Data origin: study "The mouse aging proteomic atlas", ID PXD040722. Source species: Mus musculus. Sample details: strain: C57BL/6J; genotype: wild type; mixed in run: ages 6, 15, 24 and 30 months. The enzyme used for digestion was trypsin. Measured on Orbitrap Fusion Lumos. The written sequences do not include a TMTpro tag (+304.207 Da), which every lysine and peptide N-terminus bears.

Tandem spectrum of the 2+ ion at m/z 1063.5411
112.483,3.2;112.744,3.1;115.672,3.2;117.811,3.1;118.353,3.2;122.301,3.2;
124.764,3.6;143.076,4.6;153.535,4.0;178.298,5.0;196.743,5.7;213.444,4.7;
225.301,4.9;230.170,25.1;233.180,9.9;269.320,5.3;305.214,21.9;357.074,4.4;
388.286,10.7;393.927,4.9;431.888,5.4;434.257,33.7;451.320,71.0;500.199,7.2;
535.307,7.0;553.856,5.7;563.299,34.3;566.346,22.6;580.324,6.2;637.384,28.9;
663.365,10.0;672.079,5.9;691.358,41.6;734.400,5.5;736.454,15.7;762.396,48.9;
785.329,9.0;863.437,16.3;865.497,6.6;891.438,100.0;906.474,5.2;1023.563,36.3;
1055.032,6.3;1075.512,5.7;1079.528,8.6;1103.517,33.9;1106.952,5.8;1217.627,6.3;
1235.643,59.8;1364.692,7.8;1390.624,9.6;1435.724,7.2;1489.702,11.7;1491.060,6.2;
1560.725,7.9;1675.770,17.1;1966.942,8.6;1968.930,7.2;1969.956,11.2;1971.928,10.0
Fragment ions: 451.320: y1, 566.346: y2, 637.384: y3, 736.454: y4, 865.497: y5, 1023.563: y7, 1235.643: y9, 1364.692: y10, 1435.724: y11, 434.257: b1, 563.299: b2, 691.358: b3, 762.396: b4, 891.438: b5, 1103.517: b7, 1390.624: b10, 1489.702: b11, 1560.725: b12, 1675.770: b13, 1217.627: y9-H2O, 535.307: a2, 663.365: a3, 734.400: a4, 863.437: a5, 1055.032: precursor-NH3^2, 500.199: int PDGTE, 305.214: intact tag
Plausible peptides:
1) EEQAEPDGTEVADK | firm
Chemical formula: C77[13C]14H146N18[15N]4O35; Precursor mass error: +0.2 ppm; Bond coverage: 11 of 13; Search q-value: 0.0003; Observed mass: 2125.068 Da; Order not fixed by the main ion series: P6-D7, G8-T9